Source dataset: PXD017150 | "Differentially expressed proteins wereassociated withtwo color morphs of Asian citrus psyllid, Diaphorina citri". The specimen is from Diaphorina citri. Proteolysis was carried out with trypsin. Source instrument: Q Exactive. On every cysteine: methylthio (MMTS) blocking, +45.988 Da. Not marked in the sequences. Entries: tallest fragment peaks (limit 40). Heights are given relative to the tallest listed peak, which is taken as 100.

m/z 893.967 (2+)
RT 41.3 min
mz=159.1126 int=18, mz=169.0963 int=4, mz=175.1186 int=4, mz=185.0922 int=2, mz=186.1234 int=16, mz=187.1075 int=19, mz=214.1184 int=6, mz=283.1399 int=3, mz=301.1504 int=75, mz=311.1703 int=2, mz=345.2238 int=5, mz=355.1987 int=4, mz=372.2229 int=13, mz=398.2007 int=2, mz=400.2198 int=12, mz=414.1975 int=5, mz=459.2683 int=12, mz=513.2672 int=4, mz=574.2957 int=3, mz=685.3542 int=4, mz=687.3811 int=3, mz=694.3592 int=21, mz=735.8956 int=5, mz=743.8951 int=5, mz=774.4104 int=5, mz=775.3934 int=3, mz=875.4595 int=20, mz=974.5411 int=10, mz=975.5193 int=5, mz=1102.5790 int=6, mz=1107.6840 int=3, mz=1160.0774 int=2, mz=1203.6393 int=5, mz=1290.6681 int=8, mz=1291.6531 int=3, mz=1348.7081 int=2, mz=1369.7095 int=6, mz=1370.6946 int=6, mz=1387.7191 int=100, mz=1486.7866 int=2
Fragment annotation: 175.1186 y1; 345.2238 y3; 459.2683 y4; 574.2957 y5; 687.3811 y6; 774.4104 y7; 875.4595 y8; 974.5411 y9; 1102.5790 y10; 1203.6393 y11; 1290.6681 y12; 1387.7191 y13; 694.3592 y13²⁺; 1486.7866 y14; 743.8951 y14²⁺; 187.1075 b2; 301.1504 b3; 400.2198 b4; 685.3542 b7; 1369.7095 y13-H2O; 1370.6946 y13-NH3; 169.0963 b2-H2O; 283.1399 b3-H2O; 159.1126 a2; 372.2229 a4; 185.0922 int. PS; 186.1234 int. VN-CO; 214.1184 int. VN; 311.1703 int. NVP; 398.2007 int. NVPS; 414.1975 int. PSTQ; 513.2672 int. PSTQV
Sequences that fit:
1. SVNVPSTQVTSIDNGLR, 99%
Intensity explained: 94%; Bonds covered: 14 of 16; Protein: Mitochondrial-processing peptidase subunit beta-like (LOC103504947, A0A1S4ET77); Location: 40-56; Organism: Diaphorina citri; Residues the ladder does not order: S1-V2, G15-L16